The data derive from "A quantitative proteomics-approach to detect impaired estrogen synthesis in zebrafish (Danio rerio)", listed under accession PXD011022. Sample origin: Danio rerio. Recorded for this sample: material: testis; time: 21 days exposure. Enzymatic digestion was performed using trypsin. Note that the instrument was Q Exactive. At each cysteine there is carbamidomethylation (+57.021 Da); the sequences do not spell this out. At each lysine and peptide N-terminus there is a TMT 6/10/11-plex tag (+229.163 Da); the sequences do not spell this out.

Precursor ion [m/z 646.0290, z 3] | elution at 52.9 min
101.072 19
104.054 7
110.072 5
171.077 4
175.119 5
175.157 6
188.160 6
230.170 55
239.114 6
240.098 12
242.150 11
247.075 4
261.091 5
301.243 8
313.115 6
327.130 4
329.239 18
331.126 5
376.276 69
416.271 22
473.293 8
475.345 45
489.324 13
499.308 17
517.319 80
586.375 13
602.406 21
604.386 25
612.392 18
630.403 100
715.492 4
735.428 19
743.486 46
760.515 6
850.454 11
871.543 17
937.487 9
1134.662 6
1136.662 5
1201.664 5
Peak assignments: 376.276: y1 | 475.345: y2 | 604.386: y3 | 735.428: y4 | 850.454: y5 | 937.487: y6 | 329.239: b1 | 416.271: b2 | 517.319: b3 | 630.403: b4 | 743.486: b5 | 871.543: b6 | 1201.664: b9 | 586.375: y3-H2O | 499.308: b3-H2O | 612.392: b4-H2O | 301.243: a1 | 489.324: a3 | 602.406: a4 | 715.492: a5 | 242.150: internal LQ | 247.075: internal DM | 261.091: internal ME | 313.115: internal QSD-H2O | 331.126: internal QSD | 101.072: imm(Q) | 104.054: imm(M) | 230.170: tag ion
Top candidate: VSTILQQSDMEVK
How sure: confident
Mods: only the fixed ones
Calculated mass: 1935.0753 Da
Explained intensity: 90%
Cleavages seen: 12 of 12
Organism: Danio rerio